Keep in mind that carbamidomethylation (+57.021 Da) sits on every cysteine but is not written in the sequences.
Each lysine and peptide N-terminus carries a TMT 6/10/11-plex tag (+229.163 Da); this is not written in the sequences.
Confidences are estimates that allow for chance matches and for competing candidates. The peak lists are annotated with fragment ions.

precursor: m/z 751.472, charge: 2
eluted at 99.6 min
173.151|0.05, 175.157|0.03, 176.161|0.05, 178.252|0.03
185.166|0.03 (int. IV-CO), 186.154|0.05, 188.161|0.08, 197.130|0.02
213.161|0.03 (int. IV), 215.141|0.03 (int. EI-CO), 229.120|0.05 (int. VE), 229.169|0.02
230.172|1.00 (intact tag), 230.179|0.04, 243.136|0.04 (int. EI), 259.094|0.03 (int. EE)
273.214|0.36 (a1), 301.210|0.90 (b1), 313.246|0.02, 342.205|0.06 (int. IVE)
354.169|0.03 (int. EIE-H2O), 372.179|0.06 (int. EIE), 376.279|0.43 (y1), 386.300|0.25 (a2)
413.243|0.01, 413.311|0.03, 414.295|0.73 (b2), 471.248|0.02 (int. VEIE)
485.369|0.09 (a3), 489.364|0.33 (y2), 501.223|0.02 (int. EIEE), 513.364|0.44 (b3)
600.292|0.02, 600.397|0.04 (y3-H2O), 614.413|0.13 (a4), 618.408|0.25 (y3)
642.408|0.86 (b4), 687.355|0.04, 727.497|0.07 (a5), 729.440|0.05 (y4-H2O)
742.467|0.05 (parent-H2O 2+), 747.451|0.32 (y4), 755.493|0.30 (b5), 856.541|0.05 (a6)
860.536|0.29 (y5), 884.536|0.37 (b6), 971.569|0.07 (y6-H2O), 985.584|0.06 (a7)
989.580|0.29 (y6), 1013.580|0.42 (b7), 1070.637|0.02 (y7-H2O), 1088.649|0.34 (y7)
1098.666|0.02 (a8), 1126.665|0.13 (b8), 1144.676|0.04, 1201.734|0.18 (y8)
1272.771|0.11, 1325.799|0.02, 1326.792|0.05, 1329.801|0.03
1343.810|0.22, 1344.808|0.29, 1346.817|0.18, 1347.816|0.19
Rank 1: AIVEIEELK - 99%
Elemental formula: C63[13C]8H122N12[15N]2O20
Calculated monoisotopic mass: 1500.9169 Da
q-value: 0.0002
Protein match: Metal-dependent carboxypeptidase (Dhaf_2889, B8FXJ3)
Measured neutral mass: 1500.929 Da
Order taken from the database: none

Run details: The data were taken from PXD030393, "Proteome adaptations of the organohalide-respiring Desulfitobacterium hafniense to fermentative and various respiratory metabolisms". This one is from Desulfitobacterium hafniense DCB-2. Experimental condition: strain: DCB-2; material: cells; extract: OFF-Gel peptide fraction; fraction: 01. Digested with trypsin. Spectra were acquired by HCD fragmentation; the instrument was Orbitrap Fusion Lumos.